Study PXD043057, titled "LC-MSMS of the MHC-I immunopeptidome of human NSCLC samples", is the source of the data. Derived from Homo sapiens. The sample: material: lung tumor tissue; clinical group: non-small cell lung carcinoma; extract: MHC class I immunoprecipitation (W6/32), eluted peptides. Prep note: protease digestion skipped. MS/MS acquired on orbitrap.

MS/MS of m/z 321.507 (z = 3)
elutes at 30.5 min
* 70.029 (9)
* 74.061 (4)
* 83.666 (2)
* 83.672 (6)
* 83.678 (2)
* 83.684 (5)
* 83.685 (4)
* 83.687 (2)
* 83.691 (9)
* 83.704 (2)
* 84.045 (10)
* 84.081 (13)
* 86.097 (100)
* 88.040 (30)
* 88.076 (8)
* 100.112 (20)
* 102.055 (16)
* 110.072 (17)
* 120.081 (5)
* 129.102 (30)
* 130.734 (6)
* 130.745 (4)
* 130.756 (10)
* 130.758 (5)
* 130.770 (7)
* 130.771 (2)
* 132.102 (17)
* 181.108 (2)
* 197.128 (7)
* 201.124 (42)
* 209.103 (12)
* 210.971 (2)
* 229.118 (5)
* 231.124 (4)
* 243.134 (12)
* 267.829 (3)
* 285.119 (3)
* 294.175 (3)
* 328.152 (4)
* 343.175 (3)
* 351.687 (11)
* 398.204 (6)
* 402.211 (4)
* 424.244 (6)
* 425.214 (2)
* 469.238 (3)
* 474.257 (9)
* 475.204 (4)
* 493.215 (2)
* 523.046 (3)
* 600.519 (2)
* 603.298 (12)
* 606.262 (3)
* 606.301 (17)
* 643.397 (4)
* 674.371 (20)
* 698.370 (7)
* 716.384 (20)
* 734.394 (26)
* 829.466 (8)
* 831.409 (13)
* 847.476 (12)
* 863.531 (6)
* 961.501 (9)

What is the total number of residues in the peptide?
8 residues long.

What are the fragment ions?
86.10 [immonium L/I]; 201.12 [a(2)]; 88.04 [a(1)]; 734.39 [y(6)]; 716.38 [y(6)-H2O]; 132.10 [y(1)]; 606.30 [y(5)]; 110.07 [immonium H]; 102.06 [immonium E]; 84.08 [immonium K-NH3]; 831.41 [b(7)]; 243.13 [y(2)-H2O]; 847.48 [y(7)]; 209.10 [int. HA]; 351.69 [b(6)(2+)]; 84.05 [immonium E-H2O]; 474.26 [int. KHAH]; 829.47 [y(7)-H2O]; 424.24 [y(7)(2+)]; 398.20 [y(3)]; 229.12 [b(2)]; 475.20 [int. HAHE]; 343.18 [b(6)-NH3(2+)]; 469.24 [y(4)]; 181.11 [int. HA-CO]

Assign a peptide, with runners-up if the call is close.
* DLKHAHEL [0.99]

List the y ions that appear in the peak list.
y1, y3, y4, y5, y6 and y7.

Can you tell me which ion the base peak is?
m/z 86.097 is labelled immonium L/I, which refers to the immonium ion of leucine or isoleucine.

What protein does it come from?
Armadillo repeat-containing protein 8 (ARMC8, Q8IUR7), residues 350 to 357.

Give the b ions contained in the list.
b2, b6 and b7.